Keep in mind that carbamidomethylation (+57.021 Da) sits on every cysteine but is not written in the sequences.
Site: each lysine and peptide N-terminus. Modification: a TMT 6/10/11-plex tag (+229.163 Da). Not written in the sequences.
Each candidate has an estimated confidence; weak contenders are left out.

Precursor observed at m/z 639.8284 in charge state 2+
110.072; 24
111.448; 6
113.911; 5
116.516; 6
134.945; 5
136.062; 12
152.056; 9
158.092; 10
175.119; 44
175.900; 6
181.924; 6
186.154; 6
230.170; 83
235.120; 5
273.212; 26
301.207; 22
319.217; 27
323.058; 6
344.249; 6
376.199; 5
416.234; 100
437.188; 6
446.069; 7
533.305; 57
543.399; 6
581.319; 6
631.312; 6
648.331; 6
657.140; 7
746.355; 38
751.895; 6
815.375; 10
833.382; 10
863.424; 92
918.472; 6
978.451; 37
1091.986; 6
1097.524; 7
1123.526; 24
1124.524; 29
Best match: AN[+0.9840]SQDSLASR (confidence 99%)
Monoisotopic mass: 1277.6414 Da
Precursor error: +0.6 ppm
Cleavages seen: 6 of 9
Observed mass: 1277.642 Da
Assignments: y1 at 175.119, y5 at 533.305, y6 at 648.331, y8 at 863.424, y9 at 978.451, b1 at 301.207, b2 at 416.234, b5 at 746.355, b6 at 833.382, y1-NH3 at 158.092, b6-H2O at 815.375, a1 at 273.212, precursor-NH3^2 at 631.312, tag ion at 230.170

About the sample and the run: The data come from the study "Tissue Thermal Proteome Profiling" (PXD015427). The sample derives from Rattus norvegicus. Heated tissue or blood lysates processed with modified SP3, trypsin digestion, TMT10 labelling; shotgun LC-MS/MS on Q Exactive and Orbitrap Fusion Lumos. Cleavage enzyme: trypsin. The peptide ions were fragmented by HCD.